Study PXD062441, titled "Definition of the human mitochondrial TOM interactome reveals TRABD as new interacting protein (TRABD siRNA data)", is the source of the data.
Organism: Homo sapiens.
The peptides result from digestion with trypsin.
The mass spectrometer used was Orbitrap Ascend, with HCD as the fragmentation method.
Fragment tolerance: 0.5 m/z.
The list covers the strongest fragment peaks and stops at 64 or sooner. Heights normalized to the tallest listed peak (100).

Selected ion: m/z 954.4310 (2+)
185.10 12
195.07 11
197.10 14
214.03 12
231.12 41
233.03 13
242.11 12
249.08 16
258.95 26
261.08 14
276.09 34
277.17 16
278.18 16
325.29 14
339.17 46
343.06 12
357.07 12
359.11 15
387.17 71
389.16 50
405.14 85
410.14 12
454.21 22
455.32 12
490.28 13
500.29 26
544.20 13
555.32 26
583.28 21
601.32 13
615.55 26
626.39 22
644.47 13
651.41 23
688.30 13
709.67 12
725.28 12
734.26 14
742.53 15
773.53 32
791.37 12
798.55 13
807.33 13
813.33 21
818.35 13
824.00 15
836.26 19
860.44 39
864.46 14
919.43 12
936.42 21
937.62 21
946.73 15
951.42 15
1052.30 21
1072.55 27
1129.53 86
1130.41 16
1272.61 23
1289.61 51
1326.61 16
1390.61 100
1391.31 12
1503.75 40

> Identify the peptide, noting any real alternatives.
EFQITC[Carbamidomethyl]GPDSFATDPSK[Label:13C(6)15N(2)] (99%)

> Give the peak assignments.
1390.61 [y13], 1129.53 [y11], 405.14 [b3], 387.17 [b3-H2O], 1289.61 [y12], 339.17 [y3], 1503.75 [y14], 860.44 [y8], 773.53 [y7], 1072.55 [y10], 500.29 [b4-H2O], 555.32 [y5], 454.21 [y4], 626.39 [y6], 836.26 [b7], 1130.41 [y11 isotope], 249.08 [a2], 277.17 [b2], 601.32 [b5-H2O], 818.35 [b7-H2O], 490.28 [a4], 242.11 [y2]